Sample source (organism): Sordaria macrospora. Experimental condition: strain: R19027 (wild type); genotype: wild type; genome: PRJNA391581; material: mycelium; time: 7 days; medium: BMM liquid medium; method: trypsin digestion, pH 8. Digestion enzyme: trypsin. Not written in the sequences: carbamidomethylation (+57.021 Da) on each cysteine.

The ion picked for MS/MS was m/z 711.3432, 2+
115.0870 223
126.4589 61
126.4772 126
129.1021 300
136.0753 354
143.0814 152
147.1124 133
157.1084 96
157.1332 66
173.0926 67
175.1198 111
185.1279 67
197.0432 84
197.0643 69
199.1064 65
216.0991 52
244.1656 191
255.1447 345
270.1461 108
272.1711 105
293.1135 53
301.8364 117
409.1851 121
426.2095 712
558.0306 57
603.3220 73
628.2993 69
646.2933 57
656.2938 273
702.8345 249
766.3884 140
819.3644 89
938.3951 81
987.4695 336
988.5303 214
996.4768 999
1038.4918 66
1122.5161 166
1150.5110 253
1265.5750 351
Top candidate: RGPDTEYPAYPR
Match confidence: 0.99
Modified residues: none; Elemental formula: C63H92N18O20; Calculated monoisotopic mass: 1420.6735 Da; Precursor mass error: -1.2 ppm; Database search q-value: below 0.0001; From protein: Uncharacterized protein (SMACR_09263, A0A8S8ZFB1); Location: 163-174; Protein's organism: Sordaria macrospora; Residues whose order the peaks leave open: G2-D4, T5-E6, P8-A9
Marked peaks:
115.0870 223 none
126.4589 61 none
126.4772 126 none
129.1021 300 none
136.0753 354 immonium Y
143.0814 152 none
147.1124 133 none
157.1084 96 y1-H2O
157.1332 66 none
173.0926 67 none
175.1198 111 y1
185.1279 67 none
197.0432 84 none
197.0643 69 none
199.1064 65 none
216.0991 52 none
244.1656 191 none
255.1447 345 y2-NH3
270.1461 108 none
272.1711 105 y2
293.1135 53 internal-EY
301.8364 117 none
409.1851 121 b4-NH3
426.2095 712 b4
558.0306 57 none
603.3220 73 y5
628.2993 69 a6
646.2933 57 none
656.2938 273 b6
702.8345 249 p-NH3²⁺
766.3884 140 y6
819.3644 89 b7
938.3951 81 none
987.4695 336 b9
988.5303 214 none
996.4768 999 y8
1038.4918 66 none
1122.5161 166 a10
1150.5110 253 b10
1265.5750 351 y11